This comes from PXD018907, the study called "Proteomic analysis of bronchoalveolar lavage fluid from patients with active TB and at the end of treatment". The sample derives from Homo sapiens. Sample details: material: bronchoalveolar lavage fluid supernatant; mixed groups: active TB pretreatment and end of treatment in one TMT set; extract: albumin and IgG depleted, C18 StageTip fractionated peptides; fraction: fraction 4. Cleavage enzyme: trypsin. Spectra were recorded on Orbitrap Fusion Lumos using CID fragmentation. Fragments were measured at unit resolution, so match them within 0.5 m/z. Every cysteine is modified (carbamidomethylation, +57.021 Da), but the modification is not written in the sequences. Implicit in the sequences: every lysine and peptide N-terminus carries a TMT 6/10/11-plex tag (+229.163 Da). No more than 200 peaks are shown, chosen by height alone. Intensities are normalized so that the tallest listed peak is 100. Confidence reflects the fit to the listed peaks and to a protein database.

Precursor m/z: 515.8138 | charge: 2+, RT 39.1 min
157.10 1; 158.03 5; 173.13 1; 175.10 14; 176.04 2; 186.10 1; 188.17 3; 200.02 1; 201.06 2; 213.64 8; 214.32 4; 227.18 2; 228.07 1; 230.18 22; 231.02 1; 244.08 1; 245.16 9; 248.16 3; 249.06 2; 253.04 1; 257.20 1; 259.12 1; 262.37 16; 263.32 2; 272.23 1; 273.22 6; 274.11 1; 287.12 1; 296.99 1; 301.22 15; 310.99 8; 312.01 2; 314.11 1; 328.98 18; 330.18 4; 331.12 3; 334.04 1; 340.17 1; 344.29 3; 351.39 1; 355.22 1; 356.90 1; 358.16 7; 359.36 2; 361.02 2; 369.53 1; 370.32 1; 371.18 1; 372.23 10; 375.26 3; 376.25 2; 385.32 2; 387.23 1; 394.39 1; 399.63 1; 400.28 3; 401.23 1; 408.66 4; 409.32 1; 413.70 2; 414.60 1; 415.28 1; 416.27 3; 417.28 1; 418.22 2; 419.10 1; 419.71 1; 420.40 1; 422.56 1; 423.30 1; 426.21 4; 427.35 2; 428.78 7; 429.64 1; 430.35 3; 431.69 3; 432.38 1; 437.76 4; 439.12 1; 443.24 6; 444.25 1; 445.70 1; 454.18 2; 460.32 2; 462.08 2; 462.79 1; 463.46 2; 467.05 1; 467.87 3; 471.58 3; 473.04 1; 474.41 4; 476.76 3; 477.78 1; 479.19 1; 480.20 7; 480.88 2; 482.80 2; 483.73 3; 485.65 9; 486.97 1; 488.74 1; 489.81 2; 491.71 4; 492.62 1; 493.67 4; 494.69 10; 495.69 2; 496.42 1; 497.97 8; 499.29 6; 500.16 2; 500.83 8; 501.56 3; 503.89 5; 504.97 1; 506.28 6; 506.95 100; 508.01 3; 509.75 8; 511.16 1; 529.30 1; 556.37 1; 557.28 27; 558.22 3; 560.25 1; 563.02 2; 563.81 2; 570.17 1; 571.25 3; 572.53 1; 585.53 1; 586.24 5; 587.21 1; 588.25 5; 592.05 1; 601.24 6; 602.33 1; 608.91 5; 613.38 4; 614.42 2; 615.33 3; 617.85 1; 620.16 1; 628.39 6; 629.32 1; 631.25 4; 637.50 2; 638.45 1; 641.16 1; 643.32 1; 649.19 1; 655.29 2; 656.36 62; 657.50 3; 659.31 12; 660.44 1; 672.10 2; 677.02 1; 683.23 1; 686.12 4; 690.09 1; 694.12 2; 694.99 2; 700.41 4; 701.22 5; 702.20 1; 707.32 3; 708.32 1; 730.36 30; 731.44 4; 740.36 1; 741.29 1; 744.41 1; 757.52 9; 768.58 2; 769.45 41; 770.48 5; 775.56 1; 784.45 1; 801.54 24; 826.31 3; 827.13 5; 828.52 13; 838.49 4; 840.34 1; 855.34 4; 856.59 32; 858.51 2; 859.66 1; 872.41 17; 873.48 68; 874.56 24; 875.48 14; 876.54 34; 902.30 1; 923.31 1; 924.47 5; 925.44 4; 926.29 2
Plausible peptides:
  AAANVISR, very strong
Modified residues: only the fixed ones
Molecular formula: C41[13C]4H80N13[15N]O13
Theoretical neutral mass: 1029.6134 Da
Error: -0.3 ppm
Share of listed intensity explained: 40%
Protein match: Ribokinase (RBKS, Q9H477)
Location: 138-145
Neutral mass: 1029.613 Da
Order taken from the database: none
What each peak is:
* 158.03 = y1-NH3
* 175.10 = y1
* 245.16 = y2-NH3
* 273.22 = a1
* 301.22 = b1
* 344.29 = a2
* 358.16 = y3-NH3
* 359.36 = y3-NH3 13C
* 372.23 = b2
* 375.26 = y3
* 443.24 = b3
* 444.25 = b3 13C
* 506.95 = precursor-H2O^2
* 557.28 = b4
* 558.22 = b4 13C
* 588.25 = y5
* 656.36 = b5
* 657.50 = b5 13C
* 659.31 = y6
* 660.44 = y6 13C
* 730.36 = y7
* 731.44 = y7 13C
* 769.45 = b6
* 770.48 = b6 13C
* 828.52 = a7
* 838.49 = b7-H2O
* 856.59 = b7